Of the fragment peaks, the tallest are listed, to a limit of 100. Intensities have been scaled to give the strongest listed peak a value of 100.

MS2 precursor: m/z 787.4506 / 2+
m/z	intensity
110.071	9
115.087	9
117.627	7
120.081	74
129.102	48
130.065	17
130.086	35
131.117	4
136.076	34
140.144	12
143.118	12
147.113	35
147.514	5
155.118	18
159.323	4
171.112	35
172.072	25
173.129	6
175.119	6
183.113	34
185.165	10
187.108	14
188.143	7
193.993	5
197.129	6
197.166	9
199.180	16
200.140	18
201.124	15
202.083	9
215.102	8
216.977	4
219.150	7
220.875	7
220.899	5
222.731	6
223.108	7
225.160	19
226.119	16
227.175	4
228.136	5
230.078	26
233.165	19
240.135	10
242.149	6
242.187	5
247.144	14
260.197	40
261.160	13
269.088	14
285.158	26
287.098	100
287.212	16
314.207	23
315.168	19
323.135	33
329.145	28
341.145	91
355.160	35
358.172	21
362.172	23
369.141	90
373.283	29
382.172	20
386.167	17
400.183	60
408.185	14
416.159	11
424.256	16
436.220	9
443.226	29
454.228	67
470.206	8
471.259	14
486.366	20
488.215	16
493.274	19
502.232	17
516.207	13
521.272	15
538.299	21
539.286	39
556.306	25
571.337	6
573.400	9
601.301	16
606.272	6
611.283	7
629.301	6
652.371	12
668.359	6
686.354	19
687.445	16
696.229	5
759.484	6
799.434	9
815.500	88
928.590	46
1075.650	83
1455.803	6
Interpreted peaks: F immonium = 120.081 | y1-H2O = 129.102 | y1-NH3 = 130.086 | a2 = 143.118 | y1 = 147.113 | b2 = 171.112 | int IGA = 242.149 | y2-H2O = 242.187 | y2 = 260.197 | b3 = 285.158 | int GND = 287.098 | int SLI = 314.207 | int NSL = 315.168 | int NDV = 329.145 | int DVF = 362.172 | y3 = 373.283 | b4-H2O = 382.172 | int GNDV = 386.167 | b4 = 400.183 | y4 = 486.366 | y5 = 573.400 | b6-NH3 = 629.301 | y6 = 687.445 | y8 = 815.500 | y9 = 928.590 | y10 = 1075.650
Sequence: IGNDVFIGANSLILK - very strong
Chemical formula: C72H120N18O21
Calculated mass: 1572.8875 Da
Mass error: -0.6 ppm
Share of listed intensity explained: 43%
Protein: Hexapeptide repeat of succinyl-transferase family protein (BG04_3426, A0A0B6AAM0)
Protein positions: 143-157
Taxon: Priestia megaterium
Neutral mass: 1572.887 Da
Order taken from the database: I1-G2, G8-A9

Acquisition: Source organism: Priestia megaterium NBRC 15308 = ATCC 14581. Conditions of this sample: strain: NBRC 15308 (ATCC 14581). Digest: trypsin. Mass spectrometer used: Q Exactive.